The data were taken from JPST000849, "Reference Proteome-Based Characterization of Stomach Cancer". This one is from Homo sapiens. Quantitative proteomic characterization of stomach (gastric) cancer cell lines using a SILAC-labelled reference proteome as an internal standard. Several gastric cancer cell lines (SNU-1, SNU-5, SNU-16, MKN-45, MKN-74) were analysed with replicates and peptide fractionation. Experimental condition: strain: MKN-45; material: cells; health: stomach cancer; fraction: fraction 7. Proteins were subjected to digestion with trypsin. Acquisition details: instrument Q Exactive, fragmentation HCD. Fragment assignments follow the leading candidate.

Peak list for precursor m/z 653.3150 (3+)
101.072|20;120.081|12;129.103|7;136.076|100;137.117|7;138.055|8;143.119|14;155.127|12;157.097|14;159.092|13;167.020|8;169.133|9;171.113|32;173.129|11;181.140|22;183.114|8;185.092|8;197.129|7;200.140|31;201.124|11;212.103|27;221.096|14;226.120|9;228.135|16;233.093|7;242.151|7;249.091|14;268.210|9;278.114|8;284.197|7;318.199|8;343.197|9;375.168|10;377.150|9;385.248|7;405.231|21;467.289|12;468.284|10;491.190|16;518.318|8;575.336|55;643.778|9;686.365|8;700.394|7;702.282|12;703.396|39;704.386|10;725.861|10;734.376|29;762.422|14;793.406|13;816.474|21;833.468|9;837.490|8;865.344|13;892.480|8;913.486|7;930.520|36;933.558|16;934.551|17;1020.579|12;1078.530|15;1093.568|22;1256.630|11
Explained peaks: 181.140 -> y1; 318.199 -> y2; 405.231 -> y3; 518.318 -> y4; 575.336 -> y5; 703.396 -> y6; 816.474 -> y7; 930.520 -> y8; 1093.568 -> y9; 1256.630 -> y10; 734.376 -> y12^2+; 249.091 -> b2; 377.150 -> b3; 491.190 -> b4; 702.282 -> b6; 865.344 -> b7; 686.365 -> y6-NH3; 343.197 -> y6-H2O^2+; 913.486 -> y8-NH3; 725.861 -> y12-NH3^2+; 185.092 -> b2-CH4SO; 221.096 -> a2; 143.119 -> int GI-CO; 171.113 -> int GI; 173.129 -> int IS-CO; 183.114 -> int IS-H2O; 200.140 -> int NL-CO; 201.124 -> int IS; 212.103 -> int NP; 228.135 -> int NL; 242.151 -> int LQ; 278.114 -> int NY; 375.168 -> int PNY; 101.072 -> immonium Q; 136.076 -> immonium Y
Putative peptide: M[+15.9949]TQNPNYYNLQGISHR[+6.0201], confident
Modified residues: oxidation on M1 and a heavy SILAC label on R16
Backbone bonds with an ion: 13 of 15
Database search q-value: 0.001
From protein: U5 small nuclear ribonucleoprotein 200 kDa helicase (SNRNP200, O75643)
Protein positions: 1764-1779
Protein's organism: Homo sapiens
Measured neutral mass: 1956.923 Da
Stretches of unproven order: M1-T2, P5-N6